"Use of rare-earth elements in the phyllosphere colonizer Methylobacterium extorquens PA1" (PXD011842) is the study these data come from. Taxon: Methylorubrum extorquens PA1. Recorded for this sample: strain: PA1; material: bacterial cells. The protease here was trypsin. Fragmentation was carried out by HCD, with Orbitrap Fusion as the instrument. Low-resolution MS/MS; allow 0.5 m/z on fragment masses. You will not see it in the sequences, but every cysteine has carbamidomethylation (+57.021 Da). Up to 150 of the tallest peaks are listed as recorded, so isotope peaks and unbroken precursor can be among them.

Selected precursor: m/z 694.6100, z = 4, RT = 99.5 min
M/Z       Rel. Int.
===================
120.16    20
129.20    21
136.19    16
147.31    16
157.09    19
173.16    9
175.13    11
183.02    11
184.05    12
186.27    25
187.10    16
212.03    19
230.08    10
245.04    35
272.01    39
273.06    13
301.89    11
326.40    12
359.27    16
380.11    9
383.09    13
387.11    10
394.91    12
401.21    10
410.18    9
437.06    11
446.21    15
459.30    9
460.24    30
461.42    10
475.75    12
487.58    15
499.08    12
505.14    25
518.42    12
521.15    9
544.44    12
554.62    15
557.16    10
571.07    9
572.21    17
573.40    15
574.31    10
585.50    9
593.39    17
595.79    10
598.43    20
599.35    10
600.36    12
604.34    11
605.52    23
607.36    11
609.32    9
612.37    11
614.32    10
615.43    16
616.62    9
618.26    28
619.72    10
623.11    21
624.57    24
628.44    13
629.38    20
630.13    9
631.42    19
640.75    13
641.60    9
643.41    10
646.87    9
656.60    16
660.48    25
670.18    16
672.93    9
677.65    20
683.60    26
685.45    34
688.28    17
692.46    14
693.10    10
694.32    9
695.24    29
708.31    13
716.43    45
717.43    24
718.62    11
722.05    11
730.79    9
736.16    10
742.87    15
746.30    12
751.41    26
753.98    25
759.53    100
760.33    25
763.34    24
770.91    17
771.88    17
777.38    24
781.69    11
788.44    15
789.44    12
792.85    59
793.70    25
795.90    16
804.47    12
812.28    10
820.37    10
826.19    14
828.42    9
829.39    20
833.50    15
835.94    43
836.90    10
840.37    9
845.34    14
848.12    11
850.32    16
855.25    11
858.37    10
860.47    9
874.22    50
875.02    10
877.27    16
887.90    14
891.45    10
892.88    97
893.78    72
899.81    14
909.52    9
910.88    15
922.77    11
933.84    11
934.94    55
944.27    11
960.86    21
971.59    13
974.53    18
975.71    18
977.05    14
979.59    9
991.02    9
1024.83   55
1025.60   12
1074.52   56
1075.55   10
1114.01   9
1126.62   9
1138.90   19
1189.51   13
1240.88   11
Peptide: VGDEVEVYVDRIENALGEAVISRDK
Confidence in the match: 99%
Modified residues: none | Elemental formula: C119H195N33O43 | Monoisotopic mass: 2774.4087 Da | Mass error: +0.8 ppm | Measured neutral mass: 2774.411 Da | Stretches of unproven order: V1-G2, E4-V5, V9-D10, R11-L16, G17-E18, A19-V20, S22-K25
Fragment assignments: 157.09: b2; 245.04: y2-NH3; 272.01: b3; 401.21: b4 or y3-NH3; 505.14: y4; 618.26: y5; 716.43: y19 3+; 759.53: y20 3+; 788.44: y7; 835.94: y15 2+; 891.45: b8; 974.53: y9; 1024.83: y18 2+; 1074.52: y19 2+